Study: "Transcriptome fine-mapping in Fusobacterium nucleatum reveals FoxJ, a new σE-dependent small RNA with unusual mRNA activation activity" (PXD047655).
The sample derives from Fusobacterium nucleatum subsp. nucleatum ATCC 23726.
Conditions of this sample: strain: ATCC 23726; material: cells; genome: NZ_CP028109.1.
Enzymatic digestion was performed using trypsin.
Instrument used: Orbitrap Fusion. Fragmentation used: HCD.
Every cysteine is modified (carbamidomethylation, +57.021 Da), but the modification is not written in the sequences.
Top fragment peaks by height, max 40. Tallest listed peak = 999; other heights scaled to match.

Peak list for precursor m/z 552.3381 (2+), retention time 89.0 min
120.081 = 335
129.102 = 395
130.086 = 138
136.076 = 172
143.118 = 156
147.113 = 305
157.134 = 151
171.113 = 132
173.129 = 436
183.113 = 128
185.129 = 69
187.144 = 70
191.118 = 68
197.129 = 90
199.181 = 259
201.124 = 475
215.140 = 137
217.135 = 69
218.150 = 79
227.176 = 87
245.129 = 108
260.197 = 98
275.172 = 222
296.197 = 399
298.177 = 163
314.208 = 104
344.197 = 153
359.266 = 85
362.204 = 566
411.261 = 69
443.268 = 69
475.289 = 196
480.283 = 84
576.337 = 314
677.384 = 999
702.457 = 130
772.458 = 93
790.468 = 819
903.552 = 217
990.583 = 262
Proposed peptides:
1) LSILTTISGAK 0.99
Molecular formula: C49H90N12O16
Calculated mass: 1102.6598 Da
Precursor error: +1.7 ppm
Cleavages seen: 10 of 10
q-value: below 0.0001
Species: Fusobacterium nucleatum
Observed mass: 1102.662 Da
Residues the ladder does not order: none
Matched peaks: y1-H2O+ at 129.102, y1-NH3+ at 130.086, y1+ at 147.113, a2+ at 173.129, b2-H2O+ at 183.113, internal LT-CO at 187.144, internal LT-H2O at 197.129, internal IL-CO at 199.181, b2+ at 201.124, internal LT at 215.140, y2+ at 218.150, internal IL at 227.176, y3+ at 275.172, b3-H2O+ at 296.197, b3+ at 314.208, y4-H2O+ at 344.197, y4+ at 362.204, y5+ at 475.289, y6+ at 576.337, y7+ at 677.384, y8-H2O+ at 772.458, y8+ at 790.468, y9+ at 903.552, y10+ at 990.583